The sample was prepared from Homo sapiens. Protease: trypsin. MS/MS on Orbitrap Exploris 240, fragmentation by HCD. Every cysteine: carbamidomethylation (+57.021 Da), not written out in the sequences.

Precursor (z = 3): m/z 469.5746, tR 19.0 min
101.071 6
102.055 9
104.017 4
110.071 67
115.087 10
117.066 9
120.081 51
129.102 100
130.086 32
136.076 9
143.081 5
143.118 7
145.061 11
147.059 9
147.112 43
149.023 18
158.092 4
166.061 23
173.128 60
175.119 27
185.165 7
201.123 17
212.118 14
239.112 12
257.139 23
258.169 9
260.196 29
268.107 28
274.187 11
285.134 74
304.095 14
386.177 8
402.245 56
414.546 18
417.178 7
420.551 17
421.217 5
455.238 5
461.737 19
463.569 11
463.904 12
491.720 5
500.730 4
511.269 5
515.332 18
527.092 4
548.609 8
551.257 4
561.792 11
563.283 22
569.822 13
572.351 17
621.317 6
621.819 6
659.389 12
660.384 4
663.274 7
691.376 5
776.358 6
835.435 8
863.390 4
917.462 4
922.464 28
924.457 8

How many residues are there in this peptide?
12 residues.

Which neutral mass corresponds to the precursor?
With 1.00728 as the proton mass, (m/z − 1.00728) × 3 = 1405.702 Da.

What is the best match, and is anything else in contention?
FHTVSGSKCE[+14.0157]IK - good, 90%

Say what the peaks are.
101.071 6 none
102.055 9 none
104.017 4 none
110.071 67 imm. H
115.087 10 none
117.066 9 int. SG-28
120.081 51 imm. F
129.102 100 y1-18
130.086 32 y1-17
136.076 9 none
143.081 5 none
143.118 7 none
145.061 11 int. SG
147.059 9 none
147.112 43 y1
149.023 18 none
158.092 4 none
166.061 23 none
173.128 60 int. TV-28
175.119 27 none
185.165 7 none
201.123 17 int. TV
212.118 14 none
239.112 12 int. HT
257.139 23 a2
258.169 9 none
260.196 29 y2
268.107 28 none
274.187 11 none
285.134 74 b2
304.095 14 int. CE[+14.0157]
386.177 8 b3
402.245 56 none
414.546 18 none
417.178 7 int. CE[+14.0157]I
420.551 17 y11^3
421.217 5 none
455.238 5 none
461.737 19 y8^2
463.569 11 p-18^3
463.904 12 p-17^3
491.720 5 none
500.730 4 none
511.269 5 y9^2
515.332 18 none
527.092 4 none
548.609 8 none
551.257 4 none
561.792 11 y10^2
563.283 22 y4
569.822 13 none
572.351 17 none
621.317 6 y11-18^2
621.819 6 y11-18^2 isotope
659.389 12 none
660.384 4 none
663.274 7 none
691.376 5 y5
776.358 6 none
835.435 8 y7
863.390 4 none
917.462 4 none
922.464 28 y8
924.457 8 none